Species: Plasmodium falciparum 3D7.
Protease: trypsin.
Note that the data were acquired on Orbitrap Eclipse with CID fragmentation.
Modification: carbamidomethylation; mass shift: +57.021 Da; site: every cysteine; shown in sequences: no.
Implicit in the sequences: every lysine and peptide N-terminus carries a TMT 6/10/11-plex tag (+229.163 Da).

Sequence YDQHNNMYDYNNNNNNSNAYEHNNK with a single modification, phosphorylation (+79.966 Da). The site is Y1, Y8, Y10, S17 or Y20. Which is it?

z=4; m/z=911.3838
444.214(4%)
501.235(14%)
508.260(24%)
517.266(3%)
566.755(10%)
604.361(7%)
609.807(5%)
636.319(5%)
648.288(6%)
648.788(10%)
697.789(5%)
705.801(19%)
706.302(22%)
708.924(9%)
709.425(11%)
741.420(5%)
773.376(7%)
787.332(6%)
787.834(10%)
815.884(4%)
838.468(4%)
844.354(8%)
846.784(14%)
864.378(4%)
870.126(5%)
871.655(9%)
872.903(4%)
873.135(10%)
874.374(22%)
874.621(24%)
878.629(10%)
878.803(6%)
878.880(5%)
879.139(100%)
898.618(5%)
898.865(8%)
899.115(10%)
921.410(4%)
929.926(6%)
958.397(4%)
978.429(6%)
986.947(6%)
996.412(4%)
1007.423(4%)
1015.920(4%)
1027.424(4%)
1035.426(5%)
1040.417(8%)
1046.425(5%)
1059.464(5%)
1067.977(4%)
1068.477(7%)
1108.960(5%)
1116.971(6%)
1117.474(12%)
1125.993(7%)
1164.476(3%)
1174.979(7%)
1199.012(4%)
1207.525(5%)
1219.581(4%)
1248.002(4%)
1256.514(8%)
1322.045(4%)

Site: S17. Peptide: YDQHNNMYDYNNNNNNS[+79.9663]NAYEHNNK. A modification at S17 accounts for y6++ at 517.266 and y8++ at 609.807, whereas one at Y20 does not. Fits S17, not Y10: b10++ at 787.332, b11++ at 844.354 and y15++ at 1035.426. Looking at b8++ at 648.288, b9++ at 705.801 and b11++ at 844.354, the match is with S17, not with Y8.

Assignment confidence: very likely
Identified fragments:
* 444.214 = b5++
* 501.235 = b6++
* 508.260 = b2
* 517.266 = y6++
* 566.755 = b7++
* 604.361 = y3
* 609.807 = y8++
* 636.319 = b3
* 648.288 = b8++
* 648.788 = b8++ 13C
* 705.801 = b9++
* 706.302 = b9++ 13C
* 741.420 = y4
* 773.376 = b4
* 787.332 = b10++
* 787.834 = b10++ 13C
* 844.354 = b11++
* 864.378 = y12++
* 958.397 = b13++
* 1035.426 = y15++
* 1067.977 = y16-H3PO4++
* 1068.477 = y16-H3PO4++ 13C
* 1116.971 = y16++
* 1117.474 = y16++ 13C
* 1256.514 = b19-H3PO4++